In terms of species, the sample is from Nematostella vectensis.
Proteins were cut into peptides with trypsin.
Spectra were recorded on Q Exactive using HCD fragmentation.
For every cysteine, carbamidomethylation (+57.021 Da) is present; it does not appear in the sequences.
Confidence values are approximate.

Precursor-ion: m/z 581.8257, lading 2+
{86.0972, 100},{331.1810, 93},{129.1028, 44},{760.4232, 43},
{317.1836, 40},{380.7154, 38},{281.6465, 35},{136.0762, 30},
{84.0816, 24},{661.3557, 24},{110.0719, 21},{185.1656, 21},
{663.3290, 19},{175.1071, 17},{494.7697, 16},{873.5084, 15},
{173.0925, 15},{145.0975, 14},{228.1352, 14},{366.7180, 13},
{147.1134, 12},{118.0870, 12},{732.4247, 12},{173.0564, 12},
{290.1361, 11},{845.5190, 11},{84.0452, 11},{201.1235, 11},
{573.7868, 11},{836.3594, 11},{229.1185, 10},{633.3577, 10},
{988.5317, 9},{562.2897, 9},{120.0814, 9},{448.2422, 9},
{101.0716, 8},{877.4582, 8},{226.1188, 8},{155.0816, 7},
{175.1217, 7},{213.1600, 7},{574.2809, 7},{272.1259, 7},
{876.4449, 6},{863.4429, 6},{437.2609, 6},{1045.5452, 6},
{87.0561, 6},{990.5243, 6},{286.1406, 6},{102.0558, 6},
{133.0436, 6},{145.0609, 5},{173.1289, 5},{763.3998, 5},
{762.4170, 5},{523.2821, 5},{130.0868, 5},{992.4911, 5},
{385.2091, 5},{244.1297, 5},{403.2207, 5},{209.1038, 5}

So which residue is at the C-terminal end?
Residue: valine (V).

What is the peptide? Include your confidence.
#1 RPGHNVVIDGV (very high, 99%)

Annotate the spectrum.
86.0972,L/I immonium
331.1810,b6 2+
760.4232,b7
380.7154,b7 2+
281.6465,b5 2+
661.3557,b6
110.0719,H immonium
185.1656,internal VI-CO
175.1071,y2
494.7697,b9 2+
873.5084,b8
118.0870,y1
732.4247,a7
173.0564,internal DG
290.1361,y3
201.1235,internal ID-CO
229.1185,internal ID
633.3577,a6
988.5317,b9
562.2897,b5
448.2422,b4
155.0816,internal PG
213.1600,internal VI
272.1259,y3-H2O
437.2609,b8 2+
1045.5452,b10
87.0561,N immonium
286.1406,internal IDG
145.0609,internal DG-CO
523.2821,b10 2+
385.2091,y4-H2O
403.2207,y4